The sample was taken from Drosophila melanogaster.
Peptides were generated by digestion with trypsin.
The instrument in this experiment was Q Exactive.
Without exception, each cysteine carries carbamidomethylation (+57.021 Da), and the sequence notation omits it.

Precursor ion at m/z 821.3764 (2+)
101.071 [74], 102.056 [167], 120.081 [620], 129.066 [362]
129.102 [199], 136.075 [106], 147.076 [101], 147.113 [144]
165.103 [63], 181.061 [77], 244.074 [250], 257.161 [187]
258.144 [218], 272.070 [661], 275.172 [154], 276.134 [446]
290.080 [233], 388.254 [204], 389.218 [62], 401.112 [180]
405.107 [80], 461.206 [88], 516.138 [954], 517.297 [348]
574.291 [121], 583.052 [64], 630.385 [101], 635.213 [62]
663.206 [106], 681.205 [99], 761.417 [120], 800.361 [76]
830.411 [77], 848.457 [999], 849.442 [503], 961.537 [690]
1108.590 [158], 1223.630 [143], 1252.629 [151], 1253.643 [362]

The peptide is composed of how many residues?
Peptide length = 13 residues.

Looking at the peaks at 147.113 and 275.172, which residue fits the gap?
For a gap of 128.059, the match is glutamine (Q), with residue mass 128.059.

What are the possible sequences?
ECEDFISMIEIQK
Confidence: almost certain, 99%

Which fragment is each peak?
imm Q 101.071
a1 102.056
imm F 120.081
y1-H2O 129.102
y1 147.113
y2-H2O 257.161
y2-NH3 258.144
b2-H2O 272.070
y2 275.172
b2 290.080
y3 388.254
b3-H2O 401.112
int(CED) 405.107
int(SMIE) 461.206
b4-H2O 516.138
y4 517.297
y5 630.385
b5-H2O 663.206
b5 681.205
y6 761.417
y7 848.457
y8 961.537
y9 1108.590
y10 1223.630

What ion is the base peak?
Ion y7 is the peak at m/z 848.457: the last 7 residues (SMIEIQK), charge 1+.

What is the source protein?
Dynein axonemal heavy chain 2 (kl-2, Q5LJP0), residues 3078 to 3090; it is shared, with other genes numbering 1.

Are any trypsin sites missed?
No missed sites.